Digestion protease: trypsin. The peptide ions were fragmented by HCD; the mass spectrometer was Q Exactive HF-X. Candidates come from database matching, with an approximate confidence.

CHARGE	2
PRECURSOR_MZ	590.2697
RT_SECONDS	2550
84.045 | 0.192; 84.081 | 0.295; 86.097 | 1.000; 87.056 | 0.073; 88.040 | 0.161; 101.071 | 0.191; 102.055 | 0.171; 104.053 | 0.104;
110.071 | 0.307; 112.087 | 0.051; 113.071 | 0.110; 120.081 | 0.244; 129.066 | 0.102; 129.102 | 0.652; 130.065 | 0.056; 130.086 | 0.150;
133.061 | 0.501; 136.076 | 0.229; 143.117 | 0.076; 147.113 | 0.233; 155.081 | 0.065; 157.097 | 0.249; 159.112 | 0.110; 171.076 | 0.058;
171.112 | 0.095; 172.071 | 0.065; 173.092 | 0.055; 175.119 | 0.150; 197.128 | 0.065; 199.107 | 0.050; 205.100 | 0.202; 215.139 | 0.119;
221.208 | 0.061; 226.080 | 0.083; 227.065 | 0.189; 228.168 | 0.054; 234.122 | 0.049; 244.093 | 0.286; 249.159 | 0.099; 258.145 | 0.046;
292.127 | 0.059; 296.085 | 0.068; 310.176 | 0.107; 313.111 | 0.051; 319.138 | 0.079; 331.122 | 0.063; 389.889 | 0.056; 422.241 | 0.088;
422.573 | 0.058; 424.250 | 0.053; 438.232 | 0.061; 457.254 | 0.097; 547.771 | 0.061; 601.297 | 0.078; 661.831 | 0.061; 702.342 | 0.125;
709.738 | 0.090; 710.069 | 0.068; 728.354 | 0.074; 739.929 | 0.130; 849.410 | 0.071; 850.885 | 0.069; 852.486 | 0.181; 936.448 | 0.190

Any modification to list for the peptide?
No.

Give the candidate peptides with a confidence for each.
  DQSFTYQYK (confident)

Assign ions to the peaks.
Imm-Q-NH3	84.045
Imm-K-NH3	84.081
a1	88.040
Imm-Q	101.071
Imm-F	120.081
y1-H2O	129.102
y1-NH3	130.086
Imm-Y	136.076
y1	147.113
b2-H2O	226.080
b2-NH3	227.065
b2	244.093
y2	310.176
b3-H2O	313.111
b3	331.122
y3	438.232
y4	601.297
y5	702.342
y6	849.410
y7	936.448